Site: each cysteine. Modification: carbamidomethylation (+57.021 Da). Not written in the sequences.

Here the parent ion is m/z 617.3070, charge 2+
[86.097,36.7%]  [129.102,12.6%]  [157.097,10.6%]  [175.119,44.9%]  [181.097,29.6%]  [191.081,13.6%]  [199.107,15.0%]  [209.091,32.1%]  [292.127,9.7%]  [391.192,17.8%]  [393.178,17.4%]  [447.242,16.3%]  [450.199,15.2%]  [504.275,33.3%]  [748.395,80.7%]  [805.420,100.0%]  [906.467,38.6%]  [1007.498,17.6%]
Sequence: EPTTGPFLSER (high)
Modified residues: none | Calculated mass: 1232.6037 Da | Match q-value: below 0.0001 | Neutral mass: 1232.599 Da | Residues the ladder does not order: E1-P2, P6-F7, S9-E10
Matched peaks:
86.097: imm. L/I
175.119: y1
199.107: a2
209.091: b2-H2O
391.192: y3
504.275: y4
748.395: y6
805.420: y7
906.467: y8
1007.498: y9

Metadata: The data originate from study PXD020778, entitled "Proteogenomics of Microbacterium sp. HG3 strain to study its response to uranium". Sample organism: Microbacterium sp. Sample details: strain: HG3. For digestion, trypsin was used. The peptides were measured on Q Exactive HF.